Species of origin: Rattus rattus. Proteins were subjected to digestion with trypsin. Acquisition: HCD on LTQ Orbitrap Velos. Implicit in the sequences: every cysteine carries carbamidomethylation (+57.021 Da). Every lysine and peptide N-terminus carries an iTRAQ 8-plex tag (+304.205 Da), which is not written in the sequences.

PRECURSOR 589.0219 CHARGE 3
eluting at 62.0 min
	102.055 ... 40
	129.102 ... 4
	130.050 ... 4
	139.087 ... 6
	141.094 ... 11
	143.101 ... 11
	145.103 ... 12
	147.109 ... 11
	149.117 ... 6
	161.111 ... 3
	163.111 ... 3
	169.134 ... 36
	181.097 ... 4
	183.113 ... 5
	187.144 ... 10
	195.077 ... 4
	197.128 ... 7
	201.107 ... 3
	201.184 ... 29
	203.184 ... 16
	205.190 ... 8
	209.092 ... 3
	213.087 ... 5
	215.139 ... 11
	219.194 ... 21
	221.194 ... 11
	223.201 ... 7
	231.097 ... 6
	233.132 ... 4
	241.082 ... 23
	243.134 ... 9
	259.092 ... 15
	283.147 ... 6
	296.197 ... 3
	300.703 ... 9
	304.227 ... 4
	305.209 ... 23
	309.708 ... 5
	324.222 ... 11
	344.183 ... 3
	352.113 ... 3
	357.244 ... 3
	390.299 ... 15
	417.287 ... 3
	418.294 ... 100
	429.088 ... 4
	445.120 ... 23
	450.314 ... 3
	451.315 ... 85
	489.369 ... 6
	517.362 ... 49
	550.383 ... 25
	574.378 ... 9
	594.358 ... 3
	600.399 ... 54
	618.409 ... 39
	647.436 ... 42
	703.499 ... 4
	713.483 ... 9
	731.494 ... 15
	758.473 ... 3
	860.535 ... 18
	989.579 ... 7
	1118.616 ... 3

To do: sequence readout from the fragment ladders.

The 3+ precursor ion, m/z 589.0219, has neutral mass 1764.044 Da.

y ladder, read from the C-terminal end, beginning with water plus a proton (19.018):
y1 451.315: +432.297 = K(+304.21)
y2 550.383: +99.068 = V
y3 647.436: +97.053 = P
Going from the last y ion to the whole peptide (MH+): 1117.62 = an unread stretch

b-ion series, N-terminus onward, starting at 1.007 (a proton):
b1 418.294: +417.287 = L/I with the terminal +304.21
b2 517.362: +99.068 = V
b3 618.409: +101.047 = T
b4 731.494: +113.085 = L/I
b5 860.535: +129.041 = E
b6 989.579: +129.044 = E
b7 1118.616: +129.037 = E
From the last b ion up to MH+ less water: 628.42 = an unread stretch

The peptide that matches is IVTLEEEPVK, with a calculated mass of 1764.049 Da. The mass differences alone cannot distinguish L from I.

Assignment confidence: firm
Fragment ions: 102.055 (imm E) | 169.134 (internal-PV-CO) | 187.144 (internal-TL-CO) | 197.128 (internal-PV) | 215.139 (internal-TL) | 231.097 (internal-EE-CO) | 241.082 (internal-EE-H2O) | 243.134 (internal-LE) | 259.092 (internal-EE) | 305.209 (tag ion) | 324.222 (y3++) | 344.183 (internal-TLE) | 390.299 (a1+) | 418.294 (b1+) | 451.315 (y1+) | 489.369 (a2+) | 517.362 (b2+) | 550.383 (y2+) | 600.399 (b3-H2O+) | 618.409 (b3+) | 647.436 (y3+) | 703.499 (a4+) | 713.483 (b4-H2O+) | 731.494 (b4+) | 758.473 (y4-H2O+) | 860.535 (b5+) | 989.579 (b6+) | 1118.616 (b7+)